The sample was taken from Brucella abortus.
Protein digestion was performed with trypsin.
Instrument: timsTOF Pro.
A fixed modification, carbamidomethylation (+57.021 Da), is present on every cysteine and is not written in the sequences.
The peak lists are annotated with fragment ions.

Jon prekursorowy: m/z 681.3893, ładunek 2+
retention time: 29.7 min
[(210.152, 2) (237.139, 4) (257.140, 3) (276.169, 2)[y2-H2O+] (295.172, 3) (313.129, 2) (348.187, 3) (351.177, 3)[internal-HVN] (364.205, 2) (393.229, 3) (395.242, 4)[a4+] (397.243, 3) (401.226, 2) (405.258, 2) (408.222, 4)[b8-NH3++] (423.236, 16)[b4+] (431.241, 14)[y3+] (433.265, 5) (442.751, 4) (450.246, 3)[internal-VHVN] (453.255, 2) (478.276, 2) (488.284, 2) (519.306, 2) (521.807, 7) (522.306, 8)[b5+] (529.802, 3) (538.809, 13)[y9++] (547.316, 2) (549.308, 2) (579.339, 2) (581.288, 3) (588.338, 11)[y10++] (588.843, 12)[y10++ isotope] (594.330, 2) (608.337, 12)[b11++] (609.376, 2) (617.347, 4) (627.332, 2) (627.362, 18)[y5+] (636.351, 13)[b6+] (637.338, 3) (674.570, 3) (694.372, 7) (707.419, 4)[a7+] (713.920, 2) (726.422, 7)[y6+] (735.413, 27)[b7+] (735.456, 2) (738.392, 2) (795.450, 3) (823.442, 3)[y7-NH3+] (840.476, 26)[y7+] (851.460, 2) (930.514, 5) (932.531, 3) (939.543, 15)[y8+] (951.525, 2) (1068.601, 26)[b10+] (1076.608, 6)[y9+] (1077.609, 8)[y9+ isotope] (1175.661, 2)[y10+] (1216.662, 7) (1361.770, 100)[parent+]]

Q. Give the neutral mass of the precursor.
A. 1360.764 Da, from (m/z − 1.00728) × 2.

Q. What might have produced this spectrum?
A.
* SVVHVNVPVHFK (0.99)

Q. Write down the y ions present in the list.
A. y3, y5, y6, y7, y8, y9 and y10.

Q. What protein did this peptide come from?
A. Large ribosomal subunit protein bL25 (rplY, Q57BY2), residues 101 to 112.